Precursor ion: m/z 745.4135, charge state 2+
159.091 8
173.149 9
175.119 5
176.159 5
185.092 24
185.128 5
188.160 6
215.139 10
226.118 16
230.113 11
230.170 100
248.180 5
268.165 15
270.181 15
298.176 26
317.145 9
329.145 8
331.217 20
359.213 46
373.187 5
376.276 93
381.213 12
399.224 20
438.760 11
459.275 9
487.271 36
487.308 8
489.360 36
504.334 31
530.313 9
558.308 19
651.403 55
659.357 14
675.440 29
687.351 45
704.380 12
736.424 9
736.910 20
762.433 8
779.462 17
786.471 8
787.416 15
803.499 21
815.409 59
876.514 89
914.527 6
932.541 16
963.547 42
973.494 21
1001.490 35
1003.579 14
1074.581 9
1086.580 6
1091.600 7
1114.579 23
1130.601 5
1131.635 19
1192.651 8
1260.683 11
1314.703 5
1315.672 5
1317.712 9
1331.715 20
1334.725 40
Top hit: [+42.0106]-AALTQSPQFQK[+229.1629] 0.99
PTMs: acetylation on the N-terminus and a TMT 6/10/11-plex tag on K11; Chemical formula: C64[13C]4H109N16[15N]O20; Precursor mass error: -1.0 ppm; Intensity explained: 44%; From protein: Glucose-6-phosphate isomerase (GPI, A0A8I3RRW0); Protein positions: 14-24; Organism: Canis lupus; Residues whose order the peaks leave open: A1-A2
Peak identities: 185.092 [b2], 230.170 [intact tag], 270.181 [a3], 298.176 [b3], 317.145 [TQS internal], 373.187 [PQF internal], 376.276 [y1], 381.213 [b4-H2O], 399.224 [b4], 438.760 [y5 2+], 487.308 [y2-NH3], 504.334 [y2], 651.403 [y3], 762.433 [y4-NH3], 779.462 [y4], 876.514 [y5], 963.547 [y6], 1074.581 [y7-NH3], 1091.600 [y7], 1192.651 [y8]

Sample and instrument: The material is from Canis lupus familiaris. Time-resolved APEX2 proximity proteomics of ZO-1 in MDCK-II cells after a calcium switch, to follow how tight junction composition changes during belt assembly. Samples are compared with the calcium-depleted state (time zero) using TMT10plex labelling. Recorded for this sample: strain: MDCK-II. For digestion, trypsin was used. The instrument in this experiment was Orbitrap Fusion Lumos.